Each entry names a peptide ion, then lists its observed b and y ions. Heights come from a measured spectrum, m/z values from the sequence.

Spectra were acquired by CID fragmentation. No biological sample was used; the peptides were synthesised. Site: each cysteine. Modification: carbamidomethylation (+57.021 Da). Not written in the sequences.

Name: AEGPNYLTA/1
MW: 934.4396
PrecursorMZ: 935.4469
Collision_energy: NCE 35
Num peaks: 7
469.20 40 b5
632.27 320 b6
678.35 130 y6
735.37 509 y7
745.35 999 b7
846.40 539 b8
864.41 30 y8

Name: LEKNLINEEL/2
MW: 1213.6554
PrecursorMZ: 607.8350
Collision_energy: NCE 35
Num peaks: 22
243.13 230 b2
261.14 80 y2
299.68 10 b5++
356.22 40 b6++
371.23 40 b3
390.19 60 y3
477.77 60 b8++
485.27 160 b4
486.77 50 y8++
504.23 480 y4
542.29 999 b9++
551.29 160 y9++
598.36 500 b5
617.31 70 y5
711.44 849 b6
730.40 40 y6
825.48 220 b7
844.44 90 y7
954.53 220 b8
972.54 230 y8
1083.57 110 b9
1101.58 20 y9

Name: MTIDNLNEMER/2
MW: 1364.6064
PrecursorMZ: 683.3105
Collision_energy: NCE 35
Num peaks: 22
233.10 118 b2
304.16 107 y2
346.18 32 b3
435.20 451 y3
453.21 21 y7++
461.21 236 b4
510.72 21 y8++
564.24 311 y4
567.27 655 y9++
575.25 129 b5
617.79 236 y10++
678.29 559 y5
688.33 21 b6
791.37 430 y6
802.38 97 b7
905.41 559 y7
931.42 118 b8
1020.44 999 y8
1062.46 54 b9
1133.53 655 y9
1191.50 64 b10
1234.57 97 y10

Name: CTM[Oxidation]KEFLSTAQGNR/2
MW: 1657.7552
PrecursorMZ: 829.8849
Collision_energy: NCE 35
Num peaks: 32
262.09 44 b2
346.18 200 y3
367.18 22 y7++
409.12 200 b3
423.73 22 y8++
463.71 44 b7++
474.24 155 y4
497.26 67 y9++
537.22 89 b4
545.28 511 y5
557.75 155 b9++
593.27 44 b10++
625.83 44 y11++
646.33 266 y6
657.30 89 b11++
666.26 222 b5
685.81 44 b12++
699.35 222 y12++
733.36 932 y7
742.83 67 b13++
813.33 999 b6
846.44 289 y8
926.41 111 b7
993.51 688 y9
1013.44 44 b8
1114.49 44 b9
1122.55 599 y10
1185.53 44 b10
1250.65 289 y11
1313.59 111 b11
1397.68 44 y12
1484.65 89 b13

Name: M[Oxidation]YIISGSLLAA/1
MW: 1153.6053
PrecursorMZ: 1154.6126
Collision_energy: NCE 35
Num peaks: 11
424.19 20 b3
537.27 10 b4
618.35 40 y7
624.31 30 b5
681.33 20 b6
731.43 40 y8
768.36 40 b7
844.51 10 y9
881.44 270 b8
994.53 719 b9
1065.56 999 b10

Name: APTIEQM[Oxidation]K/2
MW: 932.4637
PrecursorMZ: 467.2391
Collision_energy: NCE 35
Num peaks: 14
169.10 110 b2
270.14 80 b3
294.15 30 y2
332.67 30 y5++
383.23 240 b4
422.21 120 y3
431.72 999 y7++
512.27 60 b5
551.25 559 y4
640.33 20 b6
664.33 260 y5
765.38 450 y6
787.37 30 b7
862.43 10 y7

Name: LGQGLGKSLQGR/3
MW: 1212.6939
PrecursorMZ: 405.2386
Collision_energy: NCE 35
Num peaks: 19
171.11 100 b2
232.14 30 y2
280.66 20 y5++
299.17 100 b3
344.71 20 y6++
356.19 40 b4
360.20 130 y3
373.22 260 y7++
427.76 20 b9++
429.76 120 y8++
458.27 959 y9++
469.28 40 b5
473.28 10 y4
491.79 20 b10++
522.30 460 y10++
550.81 999 y11++
560.32 40 y5
654.39 20 b7
741.43 10 b8